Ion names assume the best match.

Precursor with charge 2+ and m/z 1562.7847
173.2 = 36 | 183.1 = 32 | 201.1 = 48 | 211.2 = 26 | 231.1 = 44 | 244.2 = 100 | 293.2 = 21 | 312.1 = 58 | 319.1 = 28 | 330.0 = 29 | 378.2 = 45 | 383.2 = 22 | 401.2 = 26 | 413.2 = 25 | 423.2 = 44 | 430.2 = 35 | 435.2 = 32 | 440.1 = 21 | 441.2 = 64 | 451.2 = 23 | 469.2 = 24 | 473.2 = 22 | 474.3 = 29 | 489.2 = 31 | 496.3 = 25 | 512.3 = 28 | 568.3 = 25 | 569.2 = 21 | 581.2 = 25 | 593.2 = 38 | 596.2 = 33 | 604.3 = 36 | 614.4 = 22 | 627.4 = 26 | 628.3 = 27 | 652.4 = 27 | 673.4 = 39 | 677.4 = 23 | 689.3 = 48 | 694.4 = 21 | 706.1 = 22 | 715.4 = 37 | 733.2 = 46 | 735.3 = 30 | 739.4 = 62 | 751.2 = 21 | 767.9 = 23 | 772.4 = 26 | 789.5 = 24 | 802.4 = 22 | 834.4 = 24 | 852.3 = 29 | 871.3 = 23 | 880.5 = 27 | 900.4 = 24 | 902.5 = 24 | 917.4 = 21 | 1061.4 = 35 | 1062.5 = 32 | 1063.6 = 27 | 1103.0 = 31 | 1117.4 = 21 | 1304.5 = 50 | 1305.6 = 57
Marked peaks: 244.2 [y(2) +PK]; 473.2 [y(5) +GGD]; 673.4 [y(7) +TV]; 1304.5 [y(12)]; 201.1 [b(2) +TV]; 401.2 [b(4) +VT]; 677.4 [b(6) +EF]; 183.1 [b(2)-H2O]; 383.2 [b(4)-H2O]; 512.3 [b(5)-H2O]; 173.2 [a(2)]
Ranking:
#1 TVVTEFEYPLTELGQLPLEEYTVGGDPK, probability 90%
Mods: none | Elemental formula: C143H218N30O48 | Theoretical neutral mass: 3123.5540 Da | Error: +0.3 ppm | Share of listed intensity explained: 21% | Bonds covered: 7 of 27 | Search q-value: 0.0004 | Source protein: Transketolase, central region (Tery_4645, Q10VV8) | Location: 364-391 | Measured neutral mass: 3123.555 Da

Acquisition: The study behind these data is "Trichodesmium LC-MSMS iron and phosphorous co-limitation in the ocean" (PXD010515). Origin (species): Trichodesmium erythraeum IMS101. Sample conditions: strain: IMS101. Digest: trypsin. Acquisition was done on Orbitrap Fusion. Expect fragment mass errors of up to 0.5 m/z.